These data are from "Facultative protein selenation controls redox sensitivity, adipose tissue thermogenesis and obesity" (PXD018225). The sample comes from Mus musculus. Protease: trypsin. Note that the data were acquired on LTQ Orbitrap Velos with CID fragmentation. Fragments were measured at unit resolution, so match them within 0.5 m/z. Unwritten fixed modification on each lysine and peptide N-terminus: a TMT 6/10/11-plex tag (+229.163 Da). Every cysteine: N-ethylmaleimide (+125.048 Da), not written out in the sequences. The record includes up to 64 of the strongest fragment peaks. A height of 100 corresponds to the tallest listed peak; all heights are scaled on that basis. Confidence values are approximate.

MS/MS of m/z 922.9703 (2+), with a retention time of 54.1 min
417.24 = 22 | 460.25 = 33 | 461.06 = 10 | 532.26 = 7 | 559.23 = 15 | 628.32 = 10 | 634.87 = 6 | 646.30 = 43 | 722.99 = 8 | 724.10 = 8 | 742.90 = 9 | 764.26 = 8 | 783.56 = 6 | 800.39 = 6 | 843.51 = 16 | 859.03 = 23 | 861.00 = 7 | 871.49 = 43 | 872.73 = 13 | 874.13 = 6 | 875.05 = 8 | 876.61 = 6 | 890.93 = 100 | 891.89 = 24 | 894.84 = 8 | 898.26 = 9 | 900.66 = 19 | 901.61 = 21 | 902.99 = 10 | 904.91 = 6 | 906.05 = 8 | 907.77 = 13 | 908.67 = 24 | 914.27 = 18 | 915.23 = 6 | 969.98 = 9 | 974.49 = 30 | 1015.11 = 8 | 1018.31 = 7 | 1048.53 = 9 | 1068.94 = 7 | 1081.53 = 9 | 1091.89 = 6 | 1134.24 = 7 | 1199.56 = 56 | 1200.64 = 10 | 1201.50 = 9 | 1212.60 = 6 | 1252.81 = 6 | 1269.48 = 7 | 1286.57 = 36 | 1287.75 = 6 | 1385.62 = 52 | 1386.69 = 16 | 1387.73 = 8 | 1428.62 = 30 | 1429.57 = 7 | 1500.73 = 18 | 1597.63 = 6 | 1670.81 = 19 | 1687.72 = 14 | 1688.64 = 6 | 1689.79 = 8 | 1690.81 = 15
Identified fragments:
y3: 417.24
y4: 532.26
y6: 764.26
y8: 974.49
y10: 1199.56
y11: 1286.57
y12: 1385.62
y13: 1500.73
b2: 460.25
b3: 559.23
b4: 646.30
b6: 871.49
b8: 1081.53
b9: 1212.60
b11: 1428.62
b13: 1670.81
y11-H2O²⁺: 634.87
b4-H2O: 628.32
a6: 843.51
parent-H2O²⁺: 914.27
b2 isotope: 461.06
y10 isotope: 1200.64
y11 isotope: 1287.75
y12 isotope: 1386.69
b11 isotope: 1429.57
Proposed sequence: DDVSPQPLMTDLER (confidence 99%)
PTMs: only the fixed ones
Chemical formula: C75[13C]4H130N19[15N]O28S
Precursor mass error: +3.9 ppm
Explained intensity: 52%
Bonds covered: 10 of 13
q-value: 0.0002
Source protein: Vacuolar protein sorting 13D (Vps13d, B1ART2)
Position in protein: 1136-1149
Neutral mass: 1843.926 Da
Residues the ladder does not order: P5-Q6, P7-L8, L12-E13